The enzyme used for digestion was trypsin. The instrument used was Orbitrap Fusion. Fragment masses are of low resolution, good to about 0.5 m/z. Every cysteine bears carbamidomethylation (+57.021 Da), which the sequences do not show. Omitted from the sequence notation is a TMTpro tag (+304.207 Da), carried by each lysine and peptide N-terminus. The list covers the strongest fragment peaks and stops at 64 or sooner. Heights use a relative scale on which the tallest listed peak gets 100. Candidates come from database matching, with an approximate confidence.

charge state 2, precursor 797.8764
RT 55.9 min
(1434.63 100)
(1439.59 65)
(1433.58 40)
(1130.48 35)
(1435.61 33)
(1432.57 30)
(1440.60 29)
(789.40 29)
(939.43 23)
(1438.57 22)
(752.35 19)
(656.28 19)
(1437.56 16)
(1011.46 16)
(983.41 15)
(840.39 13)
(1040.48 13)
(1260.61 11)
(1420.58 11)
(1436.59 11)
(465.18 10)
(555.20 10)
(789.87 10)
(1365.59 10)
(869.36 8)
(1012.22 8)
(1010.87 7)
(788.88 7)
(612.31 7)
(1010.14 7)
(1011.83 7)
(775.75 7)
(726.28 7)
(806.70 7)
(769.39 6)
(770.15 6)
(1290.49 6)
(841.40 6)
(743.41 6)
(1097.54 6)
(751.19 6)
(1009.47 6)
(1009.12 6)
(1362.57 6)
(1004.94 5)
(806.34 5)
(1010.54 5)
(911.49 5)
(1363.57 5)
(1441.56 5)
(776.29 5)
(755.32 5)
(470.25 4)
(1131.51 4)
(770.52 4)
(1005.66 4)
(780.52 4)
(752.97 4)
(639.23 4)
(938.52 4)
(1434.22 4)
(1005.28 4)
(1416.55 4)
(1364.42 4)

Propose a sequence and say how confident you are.
CFNNVTGYCR
P(correct): 0.99

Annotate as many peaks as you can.
- 465.18: b_1
- 555.20: y_4
- 612.31: b_2
- 639.23: y_5-NH3
- 656.28: y_5
- 726.28: b_3
- 755.32: y_6
- 788.88: precursor-H2O^2
- 840.39: b_4
- 841.40: b_4 isotope
- 869.36: y_7
- 911.49: a_5
- 939.43: b_5
- 983.41: y_8
- 1040.48: b_6
- 1097.54: b_7
- 1130.48: y_9
- 1131.51: y_9 isotope
- 1260.61: b_8
- 1420.58: b_9

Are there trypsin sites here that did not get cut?
No.

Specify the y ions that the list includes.
y4, y5, y6, y7, y8 and y9.

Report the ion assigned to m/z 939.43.
Assignment for m/z 939.43: b_5, i.e. the first 5 residues (CFNNV), charge 1+.